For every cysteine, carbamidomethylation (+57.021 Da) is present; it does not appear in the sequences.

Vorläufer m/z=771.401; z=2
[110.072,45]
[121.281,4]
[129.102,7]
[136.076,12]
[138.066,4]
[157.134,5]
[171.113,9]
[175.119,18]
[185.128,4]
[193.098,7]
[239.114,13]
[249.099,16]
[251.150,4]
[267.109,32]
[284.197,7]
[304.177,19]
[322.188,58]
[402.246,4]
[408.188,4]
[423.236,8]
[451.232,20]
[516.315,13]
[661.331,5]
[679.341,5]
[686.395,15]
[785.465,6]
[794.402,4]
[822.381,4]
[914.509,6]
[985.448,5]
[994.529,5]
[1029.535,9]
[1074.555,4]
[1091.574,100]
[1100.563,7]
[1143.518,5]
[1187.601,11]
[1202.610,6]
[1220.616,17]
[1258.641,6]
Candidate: ALHEPSLYDEVLR, 99%
Theoretical neutral mass: 1540.7886 Da; Cleavages seen: 7 of 12; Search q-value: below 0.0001; Protein: Tryptophan 2,3-dioxygenase (kynA, A0ABY6I8Y1); Position in protein: 153-165
Explained peaks:
immonium H: 110.072
immonium Y: 136.076
a2: 157.134
y1: 175.119
b2: 185.128
internal HE-CO: 239.114
internal HE-H2O: 249.099
internal LH: 251.150
internal HE: 267.109
b3-H2O: 304.177
b3: 322.188
a4: 423.236
b4: 451.232
y4: 516.315
y11²⁺: 679.341
y6: 794.402
y8: 994.529
y9-NH3: 1074.555
y9: 1091.574
y10-H2O: 1202.610
y10: 1220.616
Probable second peptide in the scan: VALASADEVGAAVAAAR/2 at m/z 771.42, with b2 171.113, b3 284.197, y8 686.395, y9 785.465, y10 914.509, y11 1029.535, y12 1100.563, y13 1187.601, y14 1258.641

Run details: The sample is from Streptomyces peucetius subsp. caesius. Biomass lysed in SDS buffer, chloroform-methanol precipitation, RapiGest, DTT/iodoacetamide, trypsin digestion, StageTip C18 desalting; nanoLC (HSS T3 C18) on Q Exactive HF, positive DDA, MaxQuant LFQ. enzyme=trypsin. For these measurements the instrument was Q Exactive HF and fragmentation was done by HCD.